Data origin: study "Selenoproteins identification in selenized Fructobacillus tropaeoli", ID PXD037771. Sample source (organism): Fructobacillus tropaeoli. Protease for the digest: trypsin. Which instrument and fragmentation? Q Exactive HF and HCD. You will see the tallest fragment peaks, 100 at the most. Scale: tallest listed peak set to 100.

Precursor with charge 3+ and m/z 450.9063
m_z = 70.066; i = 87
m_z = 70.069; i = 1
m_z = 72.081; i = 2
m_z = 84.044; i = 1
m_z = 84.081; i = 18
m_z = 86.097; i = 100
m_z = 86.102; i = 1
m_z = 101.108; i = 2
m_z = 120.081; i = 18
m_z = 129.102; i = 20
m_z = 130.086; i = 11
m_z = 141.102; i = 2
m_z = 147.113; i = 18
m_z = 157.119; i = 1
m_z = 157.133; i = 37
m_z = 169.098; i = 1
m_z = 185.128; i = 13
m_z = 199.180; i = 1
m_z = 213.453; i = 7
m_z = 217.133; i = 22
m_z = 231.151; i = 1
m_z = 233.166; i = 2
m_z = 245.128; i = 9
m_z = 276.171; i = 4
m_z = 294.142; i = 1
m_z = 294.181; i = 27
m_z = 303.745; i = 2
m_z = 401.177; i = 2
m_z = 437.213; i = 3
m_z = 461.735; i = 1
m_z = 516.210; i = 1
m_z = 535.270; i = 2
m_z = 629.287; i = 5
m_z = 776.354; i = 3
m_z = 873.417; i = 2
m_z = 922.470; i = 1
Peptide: LAPFLDREDFK
Reliability: 0.99
Modified residues: none; Molecular formula: C63H95N15O18; Precursor mass error: -0.7 ppm; Share of listed intensity explained: 92%; Cleavages seen: 5 of 10; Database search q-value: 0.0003; Protein match: DNA-directed RNA polymerase subunit beta (rpoB, A0A3F3HHE0); Precursor neutral mass: 1349.697 Da; Order not fixed by the main ion series: L1-A2, L5-D9
Ions assigned: y1 147.113 | y2 294.181 | y7 922.470 | y7++ 461.735 | y8++ 535.270 | b2 185.128 | y1-H2O 129.102 | y1-NH3 130.086 | y2-H2O 276.171 | a2 157.133 | internal AP-CO 141.102 | internal AP 169.098 | internal PF-CO 217.133 | internal PF 245.128 | internal DRE 401.177 | imm P 70.066 | imm E-H2O 84.044 | imm K-NH3 84.081 | imm L/I 86.097 | imm K 101.108 | imm F 120.081